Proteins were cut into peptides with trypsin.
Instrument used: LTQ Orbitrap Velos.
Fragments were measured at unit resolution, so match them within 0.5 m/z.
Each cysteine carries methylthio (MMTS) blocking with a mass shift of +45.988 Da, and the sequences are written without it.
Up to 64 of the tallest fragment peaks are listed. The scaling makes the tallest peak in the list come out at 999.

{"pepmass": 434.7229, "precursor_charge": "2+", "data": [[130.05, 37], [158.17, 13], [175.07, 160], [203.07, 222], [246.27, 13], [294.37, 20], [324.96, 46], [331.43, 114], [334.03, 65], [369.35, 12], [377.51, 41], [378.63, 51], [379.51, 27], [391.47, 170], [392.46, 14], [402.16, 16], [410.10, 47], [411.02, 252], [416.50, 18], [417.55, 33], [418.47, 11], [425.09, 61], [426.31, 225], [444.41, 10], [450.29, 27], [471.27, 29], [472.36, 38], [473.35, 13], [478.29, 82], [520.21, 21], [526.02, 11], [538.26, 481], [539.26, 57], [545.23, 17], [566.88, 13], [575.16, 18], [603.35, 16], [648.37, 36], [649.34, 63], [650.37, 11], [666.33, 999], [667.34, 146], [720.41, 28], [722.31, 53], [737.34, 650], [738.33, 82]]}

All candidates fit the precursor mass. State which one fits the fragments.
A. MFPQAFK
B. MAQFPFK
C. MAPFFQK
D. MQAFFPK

B, which is MAQFPFK.

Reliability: 0.99
Annotated peaks: 538.26 [y4], 666.33 [y5], 737.34 [y6], 203.07 [b2], 478.29 [b4], 722.31 [b6], 130.05 [y1-17], 648.37 [y5-18], 649.34 [y5-17], 720.41 [y6-17], 175.07 [a2], 450.29 [a4], 539.26 [y4+i], 650.37 [y5-17+i], 667.34 [y5+i], 738.33 [y6+i]